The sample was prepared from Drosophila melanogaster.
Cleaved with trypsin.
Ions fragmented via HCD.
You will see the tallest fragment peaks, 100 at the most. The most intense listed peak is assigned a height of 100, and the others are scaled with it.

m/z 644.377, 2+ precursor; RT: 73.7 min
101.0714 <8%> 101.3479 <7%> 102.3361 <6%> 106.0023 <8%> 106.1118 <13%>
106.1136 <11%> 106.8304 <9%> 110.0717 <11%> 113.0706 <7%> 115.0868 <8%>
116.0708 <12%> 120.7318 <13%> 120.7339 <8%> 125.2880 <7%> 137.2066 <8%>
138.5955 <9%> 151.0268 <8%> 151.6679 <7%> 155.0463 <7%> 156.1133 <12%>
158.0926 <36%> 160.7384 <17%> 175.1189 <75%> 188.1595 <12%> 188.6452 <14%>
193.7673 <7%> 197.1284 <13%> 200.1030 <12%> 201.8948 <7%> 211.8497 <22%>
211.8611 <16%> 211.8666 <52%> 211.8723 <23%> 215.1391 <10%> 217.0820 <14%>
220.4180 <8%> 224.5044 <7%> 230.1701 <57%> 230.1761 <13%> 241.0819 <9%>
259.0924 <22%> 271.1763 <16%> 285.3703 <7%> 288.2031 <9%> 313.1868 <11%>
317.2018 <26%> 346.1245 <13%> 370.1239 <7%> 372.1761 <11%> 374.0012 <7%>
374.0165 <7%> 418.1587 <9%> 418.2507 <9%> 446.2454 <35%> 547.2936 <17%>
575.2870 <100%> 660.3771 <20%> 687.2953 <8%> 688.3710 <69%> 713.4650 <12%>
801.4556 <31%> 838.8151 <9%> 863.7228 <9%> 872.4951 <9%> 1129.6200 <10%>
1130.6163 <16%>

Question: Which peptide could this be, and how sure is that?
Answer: [TMT6plex]-SEEIIAQLR
P(correct): 99%
Competing matches: nothing close

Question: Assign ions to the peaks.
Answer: {"101.0714": "immonium Q", "158.0926": "y1-NH3", "175.1189": "y1", "200.1030": "AQ internal", "230.1701": "whole tag", "241.0819": "EE-H2O internal", "259.0924": "EE internal", "271.1763": "y2-NH3", "288.2031": "y2", "313.1868": "IAQ internal", "317.2018": "b1", "372.1761": "EEI internal", "418.2507": "a2", "446.2454": "b2", "547.2936": "a3", "575.2870": "b3", "660.3771": "a4", "688.3710": "b4", "713.4650": "y6", "801.4556": "b5", "872.4951": "b6"}